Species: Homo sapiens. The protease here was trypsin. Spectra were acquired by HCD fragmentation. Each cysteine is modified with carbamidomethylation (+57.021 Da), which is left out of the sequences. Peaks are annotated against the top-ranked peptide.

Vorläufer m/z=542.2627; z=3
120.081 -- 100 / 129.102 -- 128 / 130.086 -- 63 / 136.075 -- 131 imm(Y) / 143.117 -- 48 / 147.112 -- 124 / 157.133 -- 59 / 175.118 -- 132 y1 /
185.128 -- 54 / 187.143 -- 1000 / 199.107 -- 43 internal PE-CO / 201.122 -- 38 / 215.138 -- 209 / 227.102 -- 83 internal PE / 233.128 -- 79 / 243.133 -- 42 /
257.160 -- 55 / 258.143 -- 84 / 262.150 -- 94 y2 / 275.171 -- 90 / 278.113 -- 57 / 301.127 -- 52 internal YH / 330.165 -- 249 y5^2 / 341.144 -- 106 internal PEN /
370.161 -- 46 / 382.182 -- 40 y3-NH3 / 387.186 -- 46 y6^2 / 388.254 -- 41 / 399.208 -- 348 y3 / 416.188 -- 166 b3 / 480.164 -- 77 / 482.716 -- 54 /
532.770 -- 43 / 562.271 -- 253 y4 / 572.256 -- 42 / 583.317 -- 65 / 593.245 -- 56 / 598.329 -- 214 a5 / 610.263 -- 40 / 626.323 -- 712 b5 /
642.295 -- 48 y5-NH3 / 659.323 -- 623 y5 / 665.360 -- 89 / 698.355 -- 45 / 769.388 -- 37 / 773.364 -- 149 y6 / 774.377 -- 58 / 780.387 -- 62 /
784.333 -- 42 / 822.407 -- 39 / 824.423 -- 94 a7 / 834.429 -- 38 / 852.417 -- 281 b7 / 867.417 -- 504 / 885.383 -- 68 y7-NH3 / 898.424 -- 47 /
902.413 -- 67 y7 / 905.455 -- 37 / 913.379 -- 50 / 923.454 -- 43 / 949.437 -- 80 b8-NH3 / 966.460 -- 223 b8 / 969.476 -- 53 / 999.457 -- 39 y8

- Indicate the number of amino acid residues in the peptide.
  It has 13 residues.

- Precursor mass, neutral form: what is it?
  Take the m/z, subtract 1.00728, multiply what remains by 3, and you get 1623.766 Da.

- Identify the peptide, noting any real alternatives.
  #1 (carb)-TDRPLPENPYHSR: very strong, 99%

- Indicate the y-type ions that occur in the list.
  y1, y2, y3, y4, y5, y6, y7 and y8.

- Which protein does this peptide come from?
  NADH dehydrogenase [ubiquinone] 1 alpha subcomplex subunit 8 (NDUFA8, P51970), residues 133 to 145.

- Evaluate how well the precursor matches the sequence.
  The calculated m/z comes out at 542.2657, for an error of -5.6 ppm.